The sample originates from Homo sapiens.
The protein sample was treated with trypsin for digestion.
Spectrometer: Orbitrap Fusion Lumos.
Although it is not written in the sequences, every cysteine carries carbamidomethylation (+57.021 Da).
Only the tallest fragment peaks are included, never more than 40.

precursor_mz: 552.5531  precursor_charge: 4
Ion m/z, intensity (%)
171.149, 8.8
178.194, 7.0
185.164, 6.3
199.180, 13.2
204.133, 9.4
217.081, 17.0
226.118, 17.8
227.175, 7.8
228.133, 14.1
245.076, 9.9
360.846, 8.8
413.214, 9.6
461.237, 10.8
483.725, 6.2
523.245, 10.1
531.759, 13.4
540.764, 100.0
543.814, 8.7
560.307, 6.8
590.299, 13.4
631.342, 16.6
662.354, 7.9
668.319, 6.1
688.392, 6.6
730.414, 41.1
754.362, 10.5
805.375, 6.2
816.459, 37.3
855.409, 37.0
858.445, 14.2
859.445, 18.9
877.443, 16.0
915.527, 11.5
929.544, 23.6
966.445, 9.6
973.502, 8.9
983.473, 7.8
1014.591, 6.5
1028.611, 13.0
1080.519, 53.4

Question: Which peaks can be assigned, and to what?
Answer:
  413.214 y3 +HEK
  754.362 y6 +GFH
  855.409 y7 +T
  983.473 y8 +Q
  1080.519 y9 +P
  540.764 y9++
  360.846 y9+++
  590.299 y10++ +V
  228.133 b2 +IN
  816.459 b7
  929.544 b8 +L
  1028.611 b9 +V
  966.445 y8-NH3
  483.725 y8-NH3++
  531.759 y9-H2O++
  226.118 int(PQ)
  461.237 int(PSYL)
  560.307 int(PSYLV)
  668.319 int(PQTGFH)

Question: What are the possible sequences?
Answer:
  INLKPSYLVVPQTGFHHEK | 99%

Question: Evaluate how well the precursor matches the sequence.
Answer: Error in ppm: -3.0 (calculated m/z 552.5547).